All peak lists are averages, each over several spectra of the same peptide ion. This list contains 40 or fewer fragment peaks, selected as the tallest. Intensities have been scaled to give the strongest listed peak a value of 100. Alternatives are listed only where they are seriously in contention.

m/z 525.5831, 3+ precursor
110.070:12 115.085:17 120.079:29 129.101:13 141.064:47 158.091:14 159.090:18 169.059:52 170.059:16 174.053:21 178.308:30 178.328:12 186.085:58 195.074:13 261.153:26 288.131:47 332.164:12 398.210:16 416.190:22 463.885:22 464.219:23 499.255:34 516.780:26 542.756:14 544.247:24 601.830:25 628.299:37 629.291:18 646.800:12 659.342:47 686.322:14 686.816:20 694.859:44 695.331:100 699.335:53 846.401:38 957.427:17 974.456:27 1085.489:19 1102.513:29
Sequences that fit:
- ANPW[Trp->Kynurenin]QQFAETHNK 99%
Theoretical neutral mass: 1573.7274 Da
Explained intensity: 63%
Cleavages seen: 10 of 12
Source protein: Small ribosomal subunit protein bS1 (rpsA, P0AG67)
Organism: Escherichia coli
Order taken from the database: A1-N2, N12-K13
Labelled peaks:
| m/z | ion |
|---|---|
| 110.070 | Imm-H |
| 120.079 | Imm-F |
| 129.101 | y1-H2O |
| 158.091 | a2 |
| 159.090 | Imm-W |
| 169.059 | b2-NH3 |
| 170.059 | b2-NH3 13C |
| 186.085 | b2 |
| 261.153 | y2 |
| 288.131 | int. PW[Trp->Kynurenin] |
| 398.210 | y3 |
| 416.190 | int. PW[Trp->Kynurenin]Q |
| 463.885 | y11+++ |
| 464.219 | y11+++ 13C |
| 499.255 | y4 |
| 542.756 | y9-H2O++ |
| 544.247 | int. PW[Trp->Kynurenin]QQ |
| 628.299 | y5 |
| 646.800 | y10++ |
| 686.322 | y11-H2O++ |
| 686.816 | y11-NH3++ |
| 699.335 | y6 |
| 846.401 | y7 |
| 957.427 | y8-NH3 |
| 974.456 | y8 |
| 1085.489 | y9-NH3 |
| 1102.513 | y9 |

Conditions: Biological source: Escherichia coli. Note that fragmentation was by HCD.